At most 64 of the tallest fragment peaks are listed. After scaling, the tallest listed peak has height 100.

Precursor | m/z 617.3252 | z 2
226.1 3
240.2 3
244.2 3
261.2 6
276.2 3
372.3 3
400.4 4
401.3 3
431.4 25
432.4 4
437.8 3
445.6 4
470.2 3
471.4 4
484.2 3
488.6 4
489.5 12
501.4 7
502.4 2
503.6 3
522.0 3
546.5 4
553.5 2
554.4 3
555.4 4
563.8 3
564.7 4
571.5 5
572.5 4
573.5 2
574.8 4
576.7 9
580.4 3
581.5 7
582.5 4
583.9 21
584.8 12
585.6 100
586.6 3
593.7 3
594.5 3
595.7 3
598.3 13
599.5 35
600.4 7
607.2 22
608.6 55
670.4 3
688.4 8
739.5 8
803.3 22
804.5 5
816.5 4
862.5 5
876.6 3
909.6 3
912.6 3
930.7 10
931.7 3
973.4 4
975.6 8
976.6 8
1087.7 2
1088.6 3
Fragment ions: y(2)-NH3 = 244.2, y(2) = 261.2, a(2) = 276.2, y(4) = 431.4, y(4) 13C = 432.4, b(5)-H2O = 599.5, precursor-H2O++ = 608.6, y(7) or b(6) = 688.4, y(8) = 816.5, y(9)-H2O = 912.6, y(9) = 930.7, y(9) 13C = 931.7, b(10) = 1087.7
Putative peptide: (cam)-M(ox)VNKAADAVNK 70%; or another sequence or form 30%

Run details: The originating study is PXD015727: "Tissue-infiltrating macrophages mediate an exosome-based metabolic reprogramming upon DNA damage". Origin (species): Mus musculus. Conditions of this sample: run type: fraction series; material: bone marrow-derived macrophage conditioned medium; medium: serum-free medium; time: 24 hours culture; extract: SDS-PAGE gel slices, in-gel trypsin digest. Digestion: trypsin. The peptides were measured on LTQ Orbitrap. The fragment scans are low resolution (about ±0.5 m/z).